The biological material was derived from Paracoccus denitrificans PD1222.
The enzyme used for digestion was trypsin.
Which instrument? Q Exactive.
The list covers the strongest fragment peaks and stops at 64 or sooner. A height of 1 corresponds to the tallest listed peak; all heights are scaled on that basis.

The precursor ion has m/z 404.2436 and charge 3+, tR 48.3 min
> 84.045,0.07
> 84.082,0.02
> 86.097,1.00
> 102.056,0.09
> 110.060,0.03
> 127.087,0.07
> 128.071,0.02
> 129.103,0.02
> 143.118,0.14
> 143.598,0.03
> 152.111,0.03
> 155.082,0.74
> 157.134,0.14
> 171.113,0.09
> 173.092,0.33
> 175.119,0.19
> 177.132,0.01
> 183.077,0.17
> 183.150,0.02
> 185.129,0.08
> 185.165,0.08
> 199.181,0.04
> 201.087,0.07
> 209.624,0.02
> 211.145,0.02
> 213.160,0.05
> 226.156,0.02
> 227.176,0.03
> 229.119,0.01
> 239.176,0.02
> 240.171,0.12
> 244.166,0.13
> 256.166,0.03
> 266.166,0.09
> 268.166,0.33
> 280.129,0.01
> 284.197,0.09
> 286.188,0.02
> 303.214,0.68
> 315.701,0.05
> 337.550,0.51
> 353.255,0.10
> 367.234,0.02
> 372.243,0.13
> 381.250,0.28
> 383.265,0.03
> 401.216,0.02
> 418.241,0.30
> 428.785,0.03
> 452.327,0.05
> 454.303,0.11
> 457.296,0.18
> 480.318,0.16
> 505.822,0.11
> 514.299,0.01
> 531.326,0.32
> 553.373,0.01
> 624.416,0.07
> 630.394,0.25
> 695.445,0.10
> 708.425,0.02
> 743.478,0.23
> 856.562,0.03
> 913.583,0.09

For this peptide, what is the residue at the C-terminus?
Arginine (R)

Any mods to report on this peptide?
No.

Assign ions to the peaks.
84.05 imm. E-H2O; 84.08 imm. K-NH3; 86.10 imm. L/I; 102.06 a1; 127.09 internal PG-CO; 143.12 internal GI-CO; 143.60 y2-NH3 2+; 152.11 y2 2+; 155.08 internal PG; 171.11 internal GI; 173.09 a2; 175.12 y1; 183.08 b2-H2O; 185.17 internal LV-CO; 199.18 internal IL-CO; 201.09 b2; 209.62 y3 2+; 213.16 internal LV; 227.18 internal IL; 229.12 internal ID; 266.17 y4 2+; 268.17 internal PGI; 280.13 b3-H2O; 284.20 internal GIL; 286.19 y2-NH3; 303.21 y2; 315.70 y5 2+; 337.55 y9 3+; 372.24 y6 2+; 381.25 internal PGIL; 383.27 internal GILV; 401.22 y3-NH3; 418.24 y3; 428.79 y7 2+; 457.30 y8 2+; 480.32 internal PGILV; 505.82 y9 2+; 514.30 y4-NH3; 531.33 y4; 630.39 y5; 743.48 y6; 856.56 y7; 913.58 y8

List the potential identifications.
* EAPGILVIDKR	0.99
Likely interfering peptide: IAAVPLPK, 2+, precursor 404.77. Ions: 185.13 b2; 244.17 y2; 256.17 b3; 454.30 y4; 553.37 y5; 695.45 y7